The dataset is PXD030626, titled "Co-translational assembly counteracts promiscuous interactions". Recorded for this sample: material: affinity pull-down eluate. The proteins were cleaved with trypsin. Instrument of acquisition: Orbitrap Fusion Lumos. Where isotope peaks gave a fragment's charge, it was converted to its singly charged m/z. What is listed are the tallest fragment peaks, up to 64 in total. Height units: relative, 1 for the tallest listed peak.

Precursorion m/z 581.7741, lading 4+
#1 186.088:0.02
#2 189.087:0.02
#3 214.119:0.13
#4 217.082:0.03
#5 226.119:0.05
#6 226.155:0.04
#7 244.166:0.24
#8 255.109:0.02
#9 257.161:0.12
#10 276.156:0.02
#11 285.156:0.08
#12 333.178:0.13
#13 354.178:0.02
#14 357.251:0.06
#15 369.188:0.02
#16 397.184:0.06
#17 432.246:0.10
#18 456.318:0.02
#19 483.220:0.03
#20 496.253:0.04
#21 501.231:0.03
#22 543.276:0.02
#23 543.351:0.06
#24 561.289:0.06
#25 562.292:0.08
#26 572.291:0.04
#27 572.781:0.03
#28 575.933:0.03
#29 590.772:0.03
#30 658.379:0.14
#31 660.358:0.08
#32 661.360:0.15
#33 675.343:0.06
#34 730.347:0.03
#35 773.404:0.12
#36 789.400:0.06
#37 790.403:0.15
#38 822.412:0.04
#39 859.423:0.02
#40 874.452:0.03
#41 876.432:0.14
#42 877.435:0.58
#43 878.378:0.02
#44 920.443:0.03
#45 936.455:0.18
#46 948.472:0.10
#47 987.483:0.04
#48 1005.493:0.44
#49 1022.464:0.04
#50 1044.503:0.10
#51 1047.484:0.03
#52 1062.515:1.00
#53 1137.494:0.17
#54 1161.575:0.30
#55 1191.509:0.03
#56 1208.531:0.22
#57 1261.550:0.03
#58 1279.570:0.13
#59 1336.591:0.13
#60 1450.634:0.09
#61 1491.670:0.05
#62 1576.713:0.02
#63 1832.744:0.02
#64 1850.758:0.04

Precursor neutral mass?
Subtract 1.00728 from the m/z and multiply the result by 4: 2323.067 Da.

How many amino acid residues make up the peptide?
A total of 23 residues.

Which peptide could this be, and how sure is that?
STAHVSSTHNDAAGNTDDSVLPK
Match confidence: 0.99
Alternative assignments: n/a

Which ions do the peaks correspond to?
244.17,y2
1208.53,b12
1137.49,b11
658.38,y6
1279.57,b13
1336.59,b14
773.40,y7
1450.63,b15
357.25,y3
543.35,y5
397.18,b4
496.25,b5
1850.76,b19-H2O
1022.46,b10
226.16,y2-H2O
1261.55,b13-H2O
1191.51,b12-NH3
874.45,y8
189.09,b2
456.32,y4
369.19,a4

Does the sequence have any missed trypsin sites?
Zero missed sites.

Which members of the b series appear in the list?
b2, b4, b5, b10, b11, b12, b13, b14 and b15.

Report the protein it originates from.
Transcription initiation factor TFIID subunit 4 (TAF4, P50105), residues 55 to 77.

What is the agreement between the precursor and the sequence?
theoretical_mz=581.7742; error=-0.2 ppm.